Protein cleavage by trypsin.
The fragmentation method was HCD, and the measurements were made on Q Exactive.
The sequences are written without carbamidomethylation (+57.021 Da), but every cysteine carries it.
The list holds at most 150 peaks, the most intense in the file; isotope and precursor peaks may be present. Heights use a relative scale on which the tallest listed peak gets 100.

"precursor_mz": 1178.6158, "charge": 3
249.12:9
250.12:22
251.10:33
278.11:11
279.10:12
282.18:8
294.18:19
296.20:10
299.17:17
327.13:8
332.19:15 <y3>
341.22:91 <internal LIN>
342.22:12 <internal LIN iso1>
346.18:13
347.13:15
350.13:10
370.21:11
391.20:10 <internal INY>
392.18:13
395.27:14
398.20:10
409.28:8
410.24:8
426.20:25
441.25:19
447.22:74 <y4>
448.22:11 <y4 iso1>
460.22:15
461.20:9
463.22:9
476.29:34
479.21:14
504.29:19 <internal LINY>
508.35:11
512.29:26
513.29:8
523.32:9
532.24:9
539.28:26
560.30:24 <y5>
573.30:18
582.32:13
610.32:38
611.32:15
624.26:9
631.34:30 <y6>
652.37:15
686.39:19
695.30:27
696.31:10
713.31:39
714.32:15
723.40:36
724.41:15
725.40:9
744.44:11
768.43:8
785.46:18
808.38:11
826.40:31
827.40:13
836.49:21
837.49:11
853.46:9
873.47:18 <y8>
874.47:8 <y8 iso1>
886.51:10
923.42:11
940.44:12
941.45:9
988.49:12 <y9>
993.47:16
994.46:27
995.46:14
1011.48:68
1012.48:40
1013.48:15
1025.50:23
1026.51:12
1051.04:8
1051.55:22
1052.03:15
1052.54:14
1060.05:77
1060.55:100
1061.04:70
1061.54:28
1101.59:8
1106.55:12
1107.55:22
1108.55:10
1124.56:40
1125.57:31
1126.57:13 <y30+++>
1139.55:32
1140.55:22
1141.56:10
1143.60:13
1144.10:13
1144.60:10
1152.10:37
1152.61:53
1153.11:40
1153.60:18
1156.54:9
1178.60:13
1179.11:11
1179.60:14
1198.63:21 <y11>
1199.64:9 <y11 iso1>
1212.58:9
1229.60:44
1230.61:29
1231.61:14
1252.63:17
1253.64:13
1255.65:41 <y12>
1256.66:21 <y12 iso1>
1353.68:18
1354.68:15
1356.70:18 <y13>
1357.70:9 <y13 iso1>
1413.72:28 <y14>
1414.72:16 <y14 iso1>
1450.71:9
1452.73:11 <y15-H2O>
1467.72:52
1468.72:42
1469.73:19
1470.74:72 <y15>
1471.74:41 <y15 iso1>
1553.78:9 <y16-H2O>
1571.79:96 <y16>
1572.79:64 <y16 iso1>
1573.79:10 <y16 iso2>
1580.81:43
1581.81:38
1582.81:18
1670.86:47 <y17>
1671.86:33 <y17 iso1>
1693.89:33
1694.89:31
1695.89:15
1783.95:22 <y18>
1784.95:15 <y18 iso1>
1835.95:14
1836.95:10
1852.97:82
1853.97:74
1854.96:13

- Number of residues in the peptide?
  Residues: 31.

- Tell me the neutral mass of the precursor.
  Subtract 1.00728 from the m/z and multiply the result by 3: 3532.826 Da.

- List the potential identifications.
  RDFVHYLRLINYCLVTGGTGPLDELAIN[+0.9840]GQK
Confidence in the match: near certain